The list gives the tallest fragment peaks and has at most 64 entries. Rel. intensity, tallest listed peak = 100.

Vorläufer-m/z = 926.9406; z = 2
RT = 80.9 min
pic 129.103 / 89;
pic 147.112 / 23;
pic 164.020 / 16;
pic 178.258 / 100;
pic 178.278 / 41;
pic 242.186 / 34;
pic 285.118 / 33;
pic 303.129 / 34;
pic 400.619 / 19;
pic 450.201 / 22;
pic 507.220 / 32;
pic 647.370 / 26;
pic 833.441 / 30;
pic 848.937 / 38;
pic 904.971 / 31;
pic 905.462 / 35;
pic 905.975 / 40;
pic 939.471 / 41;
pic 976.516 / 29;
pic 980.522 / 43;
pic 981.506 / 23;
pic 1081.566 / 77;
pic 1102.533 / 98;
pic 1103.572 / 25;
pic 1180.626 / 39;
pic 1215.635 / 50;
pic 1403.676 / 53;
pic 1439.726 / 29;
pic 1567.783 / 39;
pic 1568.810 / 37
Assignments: 147.112 is y1, 939.471 is y8, 1102.533 is y9, 1215.635 is y10, 1403.676 is y12, 303.129 is b3, 450.201 is b4, 507.220 is b5, 129.103 is y1-18, 285.118 is b3-18
Proposed peptide: (+43.01)-TTGFGMIYDSLDYAKK
ID confidence: 0.40
Neutral mass: 1851.867 Da

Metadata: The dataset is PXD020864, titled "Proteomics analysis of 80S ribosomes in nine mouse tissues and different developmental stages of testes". The biological source of the sample is Mus musculus. Recorded for this sample: material: kidney; time: adult; extract: 80S ribosome (monosome) proteins. The digest was prepared with trypsin. These are HCD spectra acquired on Orbitrap Fusion Lumos.